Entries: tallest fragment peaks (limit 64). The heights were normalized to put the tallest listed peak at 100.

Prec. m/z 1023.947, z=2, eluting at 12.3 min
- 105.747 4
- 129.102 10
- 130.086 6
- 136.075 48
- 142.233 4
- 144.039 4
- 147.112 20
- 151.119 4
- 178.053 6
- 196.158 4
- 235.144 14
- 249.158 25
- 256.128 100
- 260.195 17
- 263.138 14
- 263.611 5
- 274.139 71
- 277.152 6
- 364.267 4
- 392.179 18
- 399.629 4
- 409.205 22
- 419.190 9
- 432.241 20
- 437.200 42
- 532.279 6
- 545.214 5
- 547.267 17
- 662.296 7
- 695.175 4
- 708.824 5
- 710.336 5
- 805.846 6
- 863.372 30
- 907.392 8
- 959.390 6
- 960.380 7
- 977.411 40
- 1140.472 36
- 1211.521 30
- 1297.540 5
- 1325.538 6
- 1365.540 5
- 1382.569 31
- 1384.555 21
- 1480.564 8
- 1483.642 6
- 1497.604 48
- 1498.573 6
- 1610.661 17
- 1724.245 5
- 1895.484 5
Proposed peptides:
  SSVYIDGNAYNSNDDGDIK - 99%
PTMs: none
Theoretical neutral mass: 2045.8814 Da
Intensity explained: 85%
Backbone bonds with an ion: 14 of 18
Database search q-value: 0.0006
From protein: Actin-binding protein F (abpF, Q54ET6)
Protein positions: 585-603
Precursor neutral mass: 2045.879 Da
What each peak is: 147.112 is y1; 260.195 is y2; 432.241 is y4; 547.267 is y5; 662.296 is y6; 863.372 is y8; 977.411 is y9; 1140.472 is y10; 1211.521 is y11; 1325.538 is y12; 1382.569 is y13; 1497.604 is y14; 805.846 is y15²⁺; 274.139 is b3; 437.200 is b4; 129.102 is y1-H2O; 130.086 is y1-NH3; 959.390 is y9-H2O; 960.380 is y9-NH3; 1365.540 is y13-NH3; 1480.564 is y14-NH3; 256.128 is b3-H2O; 419.190 is b4-H2O; 532.279 is b5-H2O; 409.205 is a4; 235.144 is int(VY-CO); 249.158 is int(YI-CO); 263.138 is int(VY); 277.152 is int(YI); 392.179 is int(YID); 136.075 is imm Y

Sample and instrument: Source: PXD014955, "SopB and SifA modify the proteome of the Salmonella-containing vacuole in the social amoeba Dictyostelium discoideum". Species listed for the study: Dictyostelium discoideum and Salmonella enterica subsp. enterica serovar Typhimurium str. 14028S. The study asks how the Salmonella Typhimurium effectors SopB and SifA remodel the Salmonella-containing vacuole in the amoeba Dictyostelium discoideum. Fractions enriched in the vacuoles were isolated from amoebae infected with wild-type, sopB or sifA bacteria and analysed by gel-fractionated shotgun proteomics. Recorded for this sample: fraction: gel slice 1. Enzyme: trypsin. Tandem mass spectra were obtained on Q Exactive by means of HCD fragmentation.